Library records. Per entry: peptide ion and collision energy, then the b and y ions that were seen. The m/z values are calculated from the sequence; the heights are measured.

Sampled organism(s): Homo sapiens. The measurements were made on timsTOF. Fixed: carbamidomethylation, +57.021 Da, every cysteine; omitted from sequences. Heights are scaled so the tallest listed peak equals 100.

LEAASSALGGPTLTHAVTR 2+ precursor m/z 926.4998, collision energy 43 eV
314.171	71	b3
375.235	46	y3
385.208	63	b4
559.272	39	b6
583.331	64	y5
630.309	72	b7
684.379	75	y6
743.393	38	b8
797.463	100	y7
857.436	24	b10
995.563	49	y9
1109.606	84	y11
1293.727	39	y13
1380.759	31	y14

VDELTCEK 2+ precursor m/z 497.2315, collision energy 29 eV
276.155	79	y2
344.145	39	b3
436.186	75	y3
537.234	100	y4
558.277	91	b5
650.318	58	y5
718.308	83	b6
779.360	55	y6
894.387	47	y7

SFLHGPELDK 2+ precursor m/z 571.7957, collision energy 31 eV
262.140	24	y2
348.192	40	b3
375.224	37	y3
485.251	33	b4
542.272	33	b5
601.319	50	y5
639.325	30	b6
658.341	100	y6
768.367	64	b7
795.400	43	y7
881.452	32	b8
908.484	55	y8
996.479	42	b9

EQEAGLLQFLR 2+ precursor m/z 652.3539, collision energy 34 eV
258.108	23	b2
288.203	9	y2
387.151	36	b3
435.271	21	y3
458.188	8	b4
515.210	10	b5
563.330	32	y4
628.294	12	b6
676.414	33	y5
741.378	14	b7
789.498	12	y6
846.520	100	y7
869.436	14	b8
917.557	25	y8
1046.599	5	y9
1174.658	5	y10

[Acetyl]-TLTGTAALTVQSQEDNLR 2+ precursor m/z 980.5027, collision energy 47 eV
257.150	83	b2
358.197	100	b3
402.246	64	y3
516.266	84	b5
517.273	76	y4
587.304	37	b6
646.315	51	y5
658.341	65	b7
771.425	99	b8
774.374	44	y6
861.406	69	y7
872.472	43	b9
971.541	53	b10
989.465	58	y8
1088.533	44	y9
1189.581	41	y10
1302.665	36	y11
1373.702	60	y12
1444.739	40	y13
1545.787	27	y14
1602.808	48	y15

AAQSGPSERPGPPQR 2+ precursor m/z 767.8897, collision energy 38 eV
497.283	98	y4
651.357	54	y6
728.321	60	b8
884.422	100	b9
936.501	48	y8
1360.660	30	b14

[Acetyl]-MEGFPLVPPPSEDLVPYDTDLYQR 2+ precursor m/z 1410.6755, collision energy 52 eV
303.101	48	b2
360.122	100	b3
466.241	68	y3
507.191	83	b4
604.244	37	b5
717.328	45	b6
816.396	68	b7
910.427	30	y7
1170.543	20	y9
1269.611	25	y10
1650.808	31	b15

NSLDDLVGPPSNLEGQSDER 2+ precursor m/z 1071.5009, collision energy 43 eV
545.220	77	b5
658.304	47	b6
757.373	75	b7
814.394	31	b8
1328.608	62	y12
1385.629	100	y13
1484.698	62	y14

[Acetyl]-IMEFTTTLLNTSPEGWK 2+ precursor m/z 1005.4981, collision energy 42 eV
287.142	68	b2
390.214	63	y3
416.185	81	b3
616.309	33	y5
664.301	30	b5
703.341	24	y6
866.396	29	b7
918.432	35	y8
979.480	58	b8
1031.516	22	y9
1092.565	100	b9
1144.600	45	y10
1245.647	60	y11
1346.695	41	y12
1447.743	27	y13

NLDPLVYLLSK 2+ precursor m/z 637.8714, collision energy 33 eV
343.161	59	b3
347.229	43	y3
440.214	65	b4
460.313	32	y4
623.376	35	y5
652.366	42	b6
722.445	74	y6
815.430	56	b7
835.529	35	y7
932.582	97	y8
1047.609	100	y9